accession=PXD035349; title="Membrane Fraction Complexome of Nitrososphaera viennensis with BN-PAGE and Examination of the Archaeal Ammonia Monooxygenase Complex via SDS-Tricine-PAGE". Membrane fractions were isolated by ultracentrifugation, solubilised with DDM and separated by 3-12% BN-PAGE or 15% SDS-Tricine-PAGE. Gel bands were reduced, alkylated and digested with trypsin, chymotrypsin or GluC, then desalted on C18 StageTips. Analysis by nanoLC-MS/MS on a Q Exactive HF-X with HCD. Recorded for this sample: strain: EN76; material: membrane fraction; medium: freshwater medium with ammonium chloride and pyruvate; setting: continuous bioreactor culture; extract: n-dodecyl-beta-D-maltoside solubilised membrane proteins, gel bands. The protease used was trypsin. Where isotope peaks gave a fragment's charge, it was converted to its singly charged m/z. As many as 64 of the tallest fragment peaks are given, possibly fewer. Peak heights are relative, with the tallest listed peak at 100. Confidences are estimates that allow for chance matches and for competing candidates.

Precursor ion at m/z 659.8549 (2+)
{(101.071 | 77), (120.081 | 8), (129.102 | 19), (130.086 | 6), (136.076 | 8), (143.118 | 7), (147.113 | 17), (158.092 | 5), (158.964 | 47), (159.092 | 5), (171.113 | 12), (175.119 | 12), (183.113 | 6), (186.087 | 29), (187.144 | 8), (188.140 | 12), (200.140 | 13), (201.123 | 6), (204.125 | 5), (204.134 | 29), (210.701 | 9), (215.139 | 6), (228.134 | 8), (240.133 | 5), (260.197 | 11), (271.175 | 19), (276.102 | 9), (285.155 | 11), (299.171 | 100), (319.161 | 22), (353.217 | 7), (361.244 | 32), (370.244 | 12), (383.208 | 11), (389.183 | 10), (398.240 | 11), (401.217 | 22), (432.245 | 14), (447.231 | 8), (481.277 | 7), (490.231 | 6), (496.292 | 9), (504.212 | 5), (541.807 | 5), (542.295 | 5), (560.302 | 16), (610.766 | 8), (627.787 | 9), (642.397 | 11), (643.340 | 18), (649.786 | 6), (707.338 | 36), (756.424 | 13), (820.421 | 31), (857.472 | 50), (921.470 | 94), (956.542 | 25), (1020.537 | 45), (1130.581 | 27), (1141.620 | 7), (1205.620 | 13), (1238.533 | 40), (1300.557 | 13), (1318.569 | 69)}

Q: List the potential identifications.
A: LGQVTLM(+15.99)QLDGK
ID confidence: confident, 99%

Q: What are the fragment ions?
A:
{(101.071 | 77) Imm-Q, (120.081 | 8) unassigned, (129.102 | 19) y1-H2O, (130.086 | 6) y1-NH3, (136.076 | 8) unassigned, (143.118 | 7) a2, (147.113 | 17) y1, (158.092 | 5) internal GQ-CO, (158.964 | 47) unassigned, (159.092 | 5) unassigned, (171.113 | 12) b2, (175.119 | 12) unassigned, (183.113 | 6) internal VT-H2O, (186.087 | 29) internal GQ, (187.144 | 8) internal TL-CO, (188.140 | 12) unassigned, (200.140 | 13) internal QV-CO, (201.123 | 6) internal VT, (204.125 | 5) unassigned, (204.134 | 29) y2, (210.701 | 9) unassigned, (215.139 | 6) internal TL, (228.134 | 8) internal QV, (240.133 | 5) unassigned, (260.197 | 11) unassigned, (271.175 | 19) a3, (276.102 | 9) internal M(+15.99)Q, (285.155 | 11) internal GQV, (299.171 | 100) b3, (319.161 | 22) y3, (353.217 | 7) unassigned, (361.244 | 32) unassigned, (370.244 | 12) a4, (383.208 | 11) unassigned, (389.183 | 10) internal LM(+15.99)Q, (398.240 | 11) b4, (401.217 | 22) unassigned, (432.245 | 14) y4, (447.231 | 8) unassigned, (481.277 | 7) b5-H2O, (490.231 | 6) internal TLM(+15.99)Q, (496.292 | 9) unassigned, (504.212 | 5) internal M(+15.99)QLD, (541.807 | 5) unassigned, (542.295 | 5) y5-H2O, (560.302 | 16) y5, (610.766 | 8) unassigned, (627.787 | 9) unassigned, (642.397 | 11) unassigned, (643.340 | 18) y6-CH4SO, (649.786 | 6) unassigned, (707.338 | 36) y6, (756.424 | 13) y7-CH4SO, (820.421 | 31) y7, (857.472 | 50) y8-CH4SO, (921.470 | 94) y8, (956.542 | 25) y9-CH4SO, (1020.537 | 45) y9, (1130.581 | 27) y10-H2O, (1141.620 | 7) y11-CH4SO, (1205.620 | 13) y11, (1238.533 | 40) unassigned, (1300.557 | 13) unassigned, (1318.569 | 69) unassigned}